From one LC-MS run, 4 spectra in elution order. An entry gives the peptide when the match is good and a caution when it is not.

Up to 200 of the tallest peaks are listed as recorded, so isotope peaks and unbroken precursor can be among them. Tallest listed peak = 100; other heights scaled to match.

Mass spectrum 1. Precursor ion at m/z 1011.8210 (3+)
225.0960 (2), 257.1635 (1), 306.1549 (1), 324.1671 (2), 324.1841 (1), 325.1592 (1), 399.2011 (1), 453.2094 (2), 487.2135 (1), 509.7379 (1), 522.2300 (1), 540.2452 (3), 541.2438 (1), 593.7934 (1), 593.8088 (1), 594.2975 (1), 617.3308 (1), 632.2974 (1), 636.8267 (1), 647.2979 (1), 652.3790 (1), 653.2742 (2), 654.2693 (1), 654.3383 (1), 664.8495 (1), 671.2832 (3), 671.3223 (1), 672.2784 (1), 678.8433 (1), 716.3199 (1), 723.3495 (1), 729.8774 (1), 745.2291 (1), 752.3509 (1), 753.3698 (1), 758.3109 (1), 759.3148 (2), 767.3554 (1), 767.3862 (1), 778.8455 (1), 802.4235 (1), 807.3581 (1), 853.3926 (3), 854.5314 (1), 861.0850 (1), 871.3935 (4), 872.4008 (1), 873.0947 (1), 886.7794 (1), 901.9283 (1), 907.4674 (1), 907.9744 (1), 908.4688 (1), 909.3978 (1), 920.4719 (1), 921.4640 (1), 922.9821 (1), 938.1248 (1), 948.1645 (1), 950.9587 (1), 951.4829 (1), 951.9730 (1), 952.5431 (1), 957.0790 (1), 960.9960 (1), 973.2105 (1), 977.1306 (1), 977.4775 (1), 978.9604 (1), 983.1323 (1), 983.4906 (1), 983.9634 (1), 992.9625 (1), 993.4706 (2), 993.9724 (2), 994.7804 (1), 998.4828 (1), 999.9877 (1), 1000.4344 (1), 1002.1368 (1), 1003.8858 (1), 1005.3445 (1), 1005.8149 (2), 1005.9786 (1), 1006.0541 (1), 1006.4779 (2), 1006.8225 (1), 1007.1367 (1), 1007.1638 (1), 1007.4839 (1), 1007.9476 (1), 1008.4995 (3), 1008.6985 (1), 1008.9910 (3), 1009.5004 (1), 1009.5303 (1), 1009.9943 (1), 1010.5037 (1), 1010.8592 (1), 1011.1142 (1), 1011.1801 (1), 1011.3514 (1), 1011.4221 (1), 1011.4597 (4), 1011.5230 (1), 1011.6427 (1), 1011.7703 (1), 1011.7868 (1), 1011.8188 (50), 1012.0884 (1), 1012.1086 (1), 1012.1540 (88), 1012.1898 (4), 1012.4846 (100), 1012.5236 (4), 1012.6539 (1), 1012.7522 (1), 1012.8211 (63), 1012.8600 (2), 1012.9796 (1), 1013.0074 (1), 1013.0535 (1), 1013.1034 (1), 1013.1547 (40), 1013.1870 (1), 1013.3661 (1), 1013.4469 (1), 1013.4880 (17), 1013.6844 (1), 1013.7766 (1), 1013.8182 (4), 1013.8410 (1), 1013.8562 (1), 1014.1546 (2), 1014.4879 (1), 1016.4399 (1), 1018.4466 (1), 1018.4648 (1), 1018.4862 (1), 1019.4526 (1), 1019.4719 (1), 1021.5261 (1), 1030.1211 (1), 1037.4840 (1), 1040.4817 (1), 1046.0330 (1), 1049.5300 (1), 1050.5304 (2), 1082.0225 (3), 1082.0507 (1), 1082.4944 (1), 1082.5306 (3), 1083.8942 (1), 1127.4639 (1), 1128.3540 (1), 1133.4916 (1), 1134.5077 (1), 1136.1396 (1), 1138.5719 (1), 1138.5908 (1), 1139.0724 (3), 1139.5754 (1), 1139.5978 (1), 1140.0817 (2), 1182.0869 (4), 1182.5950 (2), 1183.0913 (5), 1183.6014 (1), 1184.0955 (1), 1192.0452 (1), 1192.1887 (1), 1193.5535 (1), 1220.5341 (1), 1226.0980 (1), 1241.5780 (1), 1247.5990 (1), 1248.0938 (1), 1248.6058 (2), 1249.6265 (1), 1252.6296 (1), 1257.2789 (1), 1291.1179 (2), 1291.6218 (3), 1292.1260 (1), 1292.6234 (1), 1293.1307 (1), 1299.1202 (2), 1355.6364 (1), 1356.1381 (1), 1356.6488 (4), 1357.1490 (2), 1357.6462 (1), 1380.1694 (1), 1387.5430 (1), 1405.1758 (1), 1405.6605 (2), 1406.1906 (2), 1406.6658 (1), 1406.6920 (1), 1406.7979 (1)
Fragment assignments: y5 652.3790, y6 767.3862, y9 1049.5300, y10^2 593.7934, y12^2 678.8433, y16^2 907.4674, y18^2 1008.4995, y19^2 1082.0225, y20^2 1138.5719, y21^2 1182.0869, y22^2 1247.5990, b19^2 1040.4817, y18-17^2 999.9877, b9-18 998.4828, y10^2 iso1 594.2975, y16^2 iso1 907.9744, y16^2 iso2 908.4688, y9 iso1 1050.5304, y19^2 iso1 1082.5306, y20^2 iso1 1139.0724, y20^2 iso2 1139.5754, y20^2 iso3 1140.0817, y21^2 iso1 1182.5950, y21^2 iso2 1183.0913, y21^2 iso3 1183.6014, y22^2 iso1 1248.0938, y22^2 iso2 1248.6058
Candidates, best first:
#1 AHVETMSLFDSPNVFGLHPNADITYQK selected as M+2 | 65%
#2 anything else | 35%

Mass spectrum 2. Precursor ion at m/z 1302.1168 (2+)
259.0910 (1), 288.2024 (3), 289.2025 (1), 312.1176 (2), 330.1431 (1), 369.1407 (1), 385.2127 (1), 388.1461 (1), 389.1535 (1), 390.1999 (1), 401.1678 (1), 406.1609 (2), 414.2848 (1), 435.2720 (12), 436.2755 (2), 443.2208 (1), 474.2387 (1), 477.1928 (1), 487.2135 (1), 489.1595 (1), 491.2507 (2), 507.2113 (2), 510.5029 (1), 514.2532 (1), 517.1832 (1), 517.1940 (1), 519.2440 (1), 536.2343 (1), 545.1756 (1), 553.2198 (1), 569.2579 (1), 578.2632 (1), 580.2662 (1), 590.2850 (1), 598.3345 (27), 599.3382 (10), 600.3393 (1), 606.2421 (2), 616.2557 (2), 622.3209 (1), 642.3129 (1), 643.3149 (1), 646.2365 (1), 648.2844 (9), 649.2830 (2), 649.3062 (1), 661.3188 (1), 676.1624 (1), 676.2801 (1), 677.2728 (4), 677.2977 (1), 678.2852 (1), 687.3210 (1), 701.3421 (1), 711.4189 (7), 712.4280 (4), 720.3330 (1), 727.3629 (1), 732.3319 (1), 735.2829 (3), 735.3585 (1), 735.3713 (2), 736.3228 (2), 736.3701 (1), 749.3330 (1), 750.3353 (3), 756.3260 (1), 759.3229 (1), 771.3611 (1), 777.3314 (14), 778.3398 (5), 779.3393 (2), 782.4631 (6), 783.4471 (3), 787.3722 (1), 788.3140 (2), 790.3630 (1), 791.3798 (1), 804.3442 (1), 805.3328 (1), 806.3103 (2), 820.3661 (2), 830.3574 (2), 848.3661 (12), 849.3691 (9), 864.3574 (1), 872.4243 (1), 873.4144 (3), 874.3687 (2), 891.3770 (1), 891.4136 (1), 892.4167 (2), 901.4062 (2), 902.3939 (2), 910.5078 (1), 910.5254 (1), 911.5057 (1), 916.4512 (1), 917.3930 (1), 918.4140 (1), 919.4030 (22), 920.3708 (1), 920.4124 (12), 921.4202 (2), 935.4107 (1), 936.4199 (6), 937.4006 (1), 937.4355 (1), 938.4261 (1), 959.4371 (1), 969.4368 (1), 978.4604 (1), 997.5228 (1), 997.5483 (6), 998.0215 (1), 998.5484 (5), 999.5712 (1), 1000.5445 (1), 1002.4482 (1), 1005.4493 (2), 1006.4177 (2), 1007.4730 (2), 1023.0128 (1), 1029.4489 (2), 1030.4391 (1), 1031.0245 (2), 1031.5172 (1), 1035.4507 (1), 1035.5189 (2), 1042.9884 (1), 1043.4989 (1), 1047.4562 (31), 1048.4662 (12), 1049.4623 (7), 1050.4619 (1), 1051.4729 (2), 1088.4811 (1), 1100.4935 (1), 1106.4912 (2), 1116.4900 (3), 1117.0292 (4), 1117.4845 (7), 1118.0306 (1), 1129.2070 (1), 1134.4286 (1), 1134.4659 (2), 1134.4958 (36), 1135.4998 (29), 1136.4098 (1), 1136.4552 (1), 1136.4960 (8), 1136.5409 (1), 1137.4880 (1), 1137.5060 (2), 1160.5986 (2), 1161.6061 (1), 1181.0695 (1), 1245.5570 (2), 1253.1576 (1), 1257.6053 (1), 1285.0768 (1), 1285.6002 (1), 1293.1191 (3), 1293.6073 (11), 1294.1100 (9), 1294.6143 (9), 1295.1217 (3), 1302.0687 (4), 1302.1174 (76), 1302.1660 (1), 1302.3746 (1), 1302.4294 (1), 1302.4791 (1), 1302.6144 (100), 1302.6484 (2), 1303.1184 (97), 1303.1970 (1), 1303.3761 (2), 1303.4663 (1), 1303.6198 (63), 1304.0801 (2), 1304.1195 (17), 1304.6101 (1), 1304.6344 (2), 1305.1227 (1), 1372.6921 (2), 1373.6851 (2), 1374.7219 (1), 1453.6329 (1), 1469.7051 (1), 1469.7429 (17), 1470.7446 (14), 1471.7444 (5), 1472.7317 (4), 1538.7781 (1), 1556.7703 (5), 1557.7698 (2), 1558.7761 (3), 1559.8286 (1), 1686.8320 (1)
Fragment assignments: y2 288.2024, y3 435.2720, y4 598.3345, y5 711.4189, y6 782.4631, y7 910.5254, y8 997.5483, y19^2 1106.4912, b8 936.4199, y17-18^2 959.4371, b7-17 848.3661, b8-18 918.4140, b8-17 919.4030, int(EEAA) 401.1678, int(EFE) 406.1609, y2 iso1 289.2025, y3 iso1 436.2755, y4 iso1 599.3382, y4 iso2 600.3393, y5 iso1 712.4280, b7-17 iso1 849.3691, b8-17 iso1 920.4124, b8-17 iso2 921.4202, y8 iso1 998.5484
Candidates, best first:
#1 MKEFEEAAHSAPDC(cam)SQAIYFLR selected as M+3 | 40%
#2 anything else | 60%

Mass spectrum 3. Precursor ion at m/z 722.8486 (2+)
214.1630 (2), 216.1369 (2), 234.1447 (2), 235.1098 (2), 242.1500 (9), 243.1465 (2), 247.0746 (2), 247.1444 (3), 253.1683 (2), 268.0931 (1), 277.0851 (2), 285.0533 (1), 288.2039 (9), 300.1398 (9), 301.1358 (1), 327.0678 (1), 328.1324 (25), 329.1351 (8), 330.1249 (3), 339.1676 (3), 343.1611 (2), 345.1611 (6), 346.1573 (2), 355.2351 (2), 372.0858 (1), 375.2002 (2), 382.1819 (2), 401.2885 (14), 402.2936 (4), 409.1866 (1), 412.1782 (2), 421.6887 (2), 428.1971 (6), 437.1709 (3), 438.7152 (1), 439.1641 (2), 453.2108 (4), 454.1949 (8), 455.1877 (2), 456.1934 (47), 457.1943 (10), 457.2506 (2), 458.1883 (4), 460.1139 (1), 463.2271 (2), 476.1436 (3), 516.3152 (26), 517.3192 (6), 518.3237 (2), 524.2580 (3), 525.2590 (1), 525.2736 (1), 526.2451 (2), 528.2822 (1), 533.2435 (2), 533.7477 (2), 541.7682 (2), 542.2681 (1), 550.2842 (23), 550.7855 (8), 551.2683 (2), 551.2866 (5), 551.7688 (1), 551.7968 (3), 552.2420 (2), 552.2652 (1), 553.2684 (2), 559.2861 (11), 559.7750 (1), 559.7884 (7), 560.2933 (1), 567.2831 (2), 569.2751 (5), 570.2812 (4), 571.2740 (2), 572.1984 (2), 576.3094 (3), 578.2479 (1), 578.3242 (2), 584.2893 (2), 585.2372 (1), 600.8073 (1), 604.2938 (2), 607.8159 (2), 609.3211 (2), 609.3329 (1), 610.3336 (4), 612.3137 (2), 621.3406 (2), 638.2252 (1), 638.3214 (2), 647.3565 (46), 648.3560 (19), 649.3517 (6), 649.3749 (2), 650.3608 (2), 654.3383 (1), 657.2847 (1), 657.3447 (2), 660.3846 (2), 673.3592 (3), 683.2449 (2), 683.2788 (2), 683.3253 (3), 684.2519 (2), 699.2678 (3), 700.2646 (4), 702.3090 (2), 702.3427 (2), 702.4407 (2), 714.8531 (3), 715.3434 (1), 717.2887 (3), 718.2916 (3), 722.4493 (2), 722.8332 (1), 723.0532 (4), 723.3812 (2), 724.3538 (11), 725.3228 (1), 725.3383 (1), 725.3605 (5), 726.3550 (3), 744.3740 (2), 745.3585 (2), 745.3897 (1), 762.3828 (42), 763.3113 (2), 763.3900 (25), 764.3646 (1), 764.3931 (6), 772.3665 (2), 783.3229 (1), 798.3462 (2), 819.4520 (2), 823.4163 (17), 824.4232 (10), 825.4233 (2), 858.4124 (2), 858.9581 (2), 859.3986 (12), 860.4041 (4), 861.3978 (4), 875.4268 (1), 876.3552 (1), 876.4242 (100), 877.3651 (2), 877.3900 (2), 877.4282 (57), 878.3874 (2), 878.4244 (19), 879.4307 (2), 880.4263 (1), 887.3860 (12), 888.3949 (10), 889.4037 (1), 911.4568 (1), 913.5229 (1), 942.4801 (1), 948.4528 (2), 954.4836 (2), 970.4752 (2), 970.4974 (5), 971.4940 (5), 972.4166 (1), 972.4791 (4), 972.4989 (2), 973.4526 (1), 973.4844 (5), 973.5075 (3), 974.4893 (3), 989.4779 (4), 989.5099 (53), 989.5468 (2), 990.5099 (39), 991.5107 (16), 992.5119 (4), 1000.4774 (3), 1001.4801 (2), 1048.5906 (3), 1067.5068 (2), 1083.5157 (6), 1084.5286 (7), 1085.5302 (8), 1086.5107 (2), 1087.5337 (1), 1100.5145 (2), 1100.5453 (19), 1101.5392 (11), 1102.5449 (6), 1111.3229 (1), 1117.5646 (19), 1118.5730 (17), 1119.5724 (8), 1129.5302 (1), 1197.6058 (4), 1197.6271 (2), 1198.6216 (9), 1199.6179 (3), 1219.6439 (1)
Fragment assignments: y2 288.2039, y3 401.2885, y4 516.3152, y5 647.3565, y6 762.3828, y7 876.4242, y7^2 438.7152, y8 989.5099, y9 1117.5646, y9^2 559.2861, b3 328.1324, b4 456.1934, b5 569.2751, b6 683.3253, b7 798.3462, y6-18 744.3740, y6-17 745.3585, y7-18 858.4124, y7-17 859.3986, y8-17 972.4791, y9-17 1100.5453, y9-18^2 550.2842, b4-17 439.1641, b5-18 551.2683, a3 300.1398, a4 428.1971, int(IQ) 242.1500, int(DM) 247.0746, int(LND) 343.1611, int(IQL) 355.2351, int(NDMD) 476.1436, b3 iso1 329.1351, y3 iso1 402.2936, b4 iso1 457.1943, y4 iso1 517.3192, y4 iso2 518.3237, y9-18^2 iso1 550.7855, y9-18^2 iso2 551.2866, y9^2 iso1 559.7884, y9^2 iso2 560.2933, b5 iso1 570.2812, y5 iso1 648.3560, y6 iso1 763.3900, y6 iso2 764.3931, y7-17 iso1 860.4041, y7 iso1 877.4282, y7 iso2 878.4244, y7 iso3 879.4307, y8 iso1 990.5099, y8 iso2 991.5107, y8 iso3 992.5119, y9-17 iso1 1101.5392, y9-17 iso2 1102.5449, y9 iso1 1118.5730, y9 iso2 1119.5724
Candidates, best first:
#1 C(pyrocam)AIQLNDMDLIR | 70%
#2 anything else | 30%

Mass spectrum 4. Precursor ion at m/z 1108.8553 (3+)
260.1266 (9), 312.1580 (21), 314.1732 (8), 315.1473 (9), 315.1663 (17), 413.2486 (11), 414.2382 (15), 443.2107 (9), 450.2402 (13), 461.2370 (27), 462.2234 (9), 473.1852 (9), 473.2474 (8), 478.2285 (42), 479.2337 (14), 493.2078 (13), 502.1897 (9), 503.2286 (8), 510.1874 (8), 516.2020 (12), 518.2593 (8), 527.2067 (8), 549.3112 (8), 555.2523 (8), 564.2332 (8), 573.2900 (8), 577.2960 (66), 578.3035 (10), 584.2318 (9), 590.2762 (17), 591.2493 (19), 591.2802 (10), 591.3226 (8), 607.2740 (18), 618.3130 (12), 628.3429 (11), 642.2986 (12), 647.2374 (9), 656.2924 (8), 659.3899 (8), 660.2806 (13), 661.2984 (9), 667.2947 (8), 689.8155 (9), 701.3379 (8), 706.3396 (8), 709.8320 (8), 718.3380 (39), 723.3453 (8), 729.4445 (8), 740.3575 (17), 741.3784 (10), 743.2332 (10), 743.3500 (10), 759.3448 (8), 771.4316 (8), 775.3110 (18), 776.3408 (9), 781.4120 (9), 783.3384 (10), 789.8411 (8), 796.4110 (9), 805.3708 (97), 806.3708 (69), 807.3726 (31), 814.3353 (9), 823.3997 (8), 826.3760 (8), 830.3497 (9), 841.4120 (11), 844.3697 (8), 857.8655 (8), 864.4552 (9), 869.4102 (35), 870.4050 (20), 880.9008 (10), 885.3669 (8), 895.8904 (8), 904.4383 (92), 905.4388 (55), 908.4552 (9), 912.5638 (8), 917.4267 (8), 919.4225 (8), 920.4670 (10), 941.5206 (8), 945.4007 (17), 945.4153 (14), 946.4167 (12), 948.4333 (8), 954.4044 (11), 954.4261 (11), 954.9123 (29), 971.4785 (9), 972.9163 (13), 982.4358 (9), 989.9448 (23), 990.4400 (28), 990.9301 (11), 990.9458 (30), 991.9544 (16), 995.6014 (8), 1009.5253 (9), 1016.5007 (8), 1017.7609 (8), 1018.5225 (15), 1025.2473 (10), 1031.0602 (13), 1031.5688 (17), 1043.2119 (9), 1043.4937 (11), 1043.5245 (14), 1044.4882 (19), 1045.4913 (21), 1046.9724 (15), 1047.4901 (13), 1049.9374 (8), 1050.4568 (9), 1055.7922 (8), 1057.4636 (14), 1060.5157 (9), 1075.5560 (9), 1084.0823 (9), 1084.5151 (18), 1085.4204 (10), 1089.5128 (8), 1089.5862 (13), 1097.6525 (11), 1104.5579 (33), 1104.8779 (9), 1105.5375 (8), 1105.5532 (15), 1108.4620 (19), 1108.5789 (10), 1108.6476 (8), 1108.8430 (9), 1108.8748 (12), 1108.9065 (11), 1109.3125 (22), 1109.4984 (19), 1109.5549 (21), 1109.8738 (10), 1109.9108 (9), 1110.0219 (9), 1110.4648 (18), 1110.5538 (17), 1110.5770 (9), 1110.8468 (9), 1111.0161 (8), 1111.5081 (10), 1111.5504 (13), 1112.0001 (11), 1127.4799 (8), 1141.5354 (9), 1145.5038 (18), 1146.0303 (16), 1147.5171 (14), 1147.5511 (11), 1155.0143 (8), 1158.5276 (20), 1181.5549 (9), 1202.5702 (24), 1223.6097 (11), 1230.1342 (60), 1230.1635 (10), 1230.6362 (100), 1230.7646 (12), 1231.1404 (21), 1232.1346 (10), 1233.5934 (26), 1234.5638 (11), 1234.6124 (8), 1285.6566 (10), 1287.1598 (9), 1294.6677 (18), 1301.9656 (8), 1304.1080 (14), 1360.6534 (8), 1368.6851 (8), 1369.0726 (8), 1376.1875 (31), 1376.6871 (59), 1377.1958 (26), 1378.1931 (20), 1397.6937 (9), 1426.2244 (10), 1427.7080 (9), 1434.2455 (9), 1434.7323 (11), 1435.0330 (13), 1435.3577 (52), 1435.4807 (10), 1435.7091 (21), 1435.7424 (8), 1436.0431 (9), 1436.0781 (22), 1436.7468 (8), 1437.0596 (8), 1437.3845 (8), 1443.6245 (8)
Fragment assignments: y4 461.2370, y5 590.2762, y6 718.3380, y7 805.3708, y8 904.4383, y10 1104.5579, y11 1233.5934, b6 660.2806, b7 775.3110, b9 945.4153, b10 1044.4882, b11 1158.5276, y21-18^2 1181.5549, b3-18 312.1580, a9 917.4267, int(AIE) 314.1732, int(VSQ) 315.1663, y5 iso1 591.2802, y7 iso1 806.3708, y7 iso2 807.3726, y8 iso1 905.4388, b9 iso1 946.4167, b10 iso1 1045.4913, y10 iso1 1105.5532
Candidates, best first:
#1 TLDTNN(deam)DGLVNWTDFEAAIESIVSQEDAQK | 45%
#2 TLDTN(deam)NDGLVNWTDFEAAIESIVSQEDAQK | 40%

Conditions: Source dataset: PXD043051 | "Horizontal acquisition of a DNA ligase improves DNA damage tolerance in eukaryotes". Material from Adineta vaga was analysed. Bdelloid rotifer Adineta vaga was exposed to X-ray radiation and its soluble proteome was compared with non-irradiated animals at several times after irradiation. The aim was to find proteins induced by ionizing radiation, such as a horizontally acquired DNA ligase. Experimental condition: material: whole animal soluble protein extract. Peptides were produced with trypsin as the protease. The mass spectrometer used for acquisition was timsTOF Pro.